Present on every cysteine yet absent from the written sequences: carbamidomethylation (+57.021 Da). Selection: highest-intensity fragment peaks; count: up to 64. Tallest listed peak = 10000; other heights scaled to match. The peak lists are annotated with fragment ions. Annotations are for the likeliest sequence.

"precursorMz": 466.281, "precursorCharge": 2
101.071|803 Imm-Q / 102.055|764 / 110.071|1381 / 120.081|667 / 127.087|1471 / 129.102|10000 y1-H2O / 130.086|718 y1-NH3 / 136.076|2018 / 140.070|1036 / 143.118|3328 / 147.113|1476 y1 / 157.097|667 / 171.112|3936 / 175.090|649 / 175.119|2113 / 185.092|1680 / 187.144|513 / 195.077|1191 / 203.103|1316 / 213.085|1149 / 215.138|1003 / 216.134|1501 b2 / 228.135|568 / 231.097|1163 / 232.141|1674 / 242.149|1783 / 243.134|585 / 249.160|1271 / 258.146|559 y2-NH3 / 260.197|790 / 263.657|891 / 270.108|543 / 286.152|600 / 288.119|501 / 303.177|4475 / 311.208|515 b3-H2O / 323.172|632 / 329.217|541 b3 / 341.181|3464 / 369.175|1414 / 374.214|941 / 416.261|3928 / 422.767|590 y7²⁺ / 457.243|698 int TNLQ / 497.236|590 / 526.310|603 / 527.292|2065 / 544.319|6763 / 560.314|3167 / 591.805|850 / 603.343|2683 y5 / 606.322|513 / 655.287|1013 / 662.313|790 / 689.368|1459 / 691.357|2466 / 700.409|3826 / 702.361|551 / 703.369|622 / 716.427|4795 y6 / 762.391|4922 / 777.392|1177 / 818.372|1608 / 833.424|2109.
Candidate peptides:
- SKLTNLQK (prob. 80%)
Another precursor seems to contribute: ETGVQIAGR, 2+, precursor 465.75. Ions: y1 = 175.119, b2 = 231.097, y2 = 232.141, b3 = 288.119, y3 = 303.177, y4 = 416.261, y5 = 544.319, y7 = 700.409

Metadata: Sampled organism(s): Cricetulus griseus. The proteins underwent trypsin digestion. Spectra from Orbitrap Eclipse, fragmentation method HCD.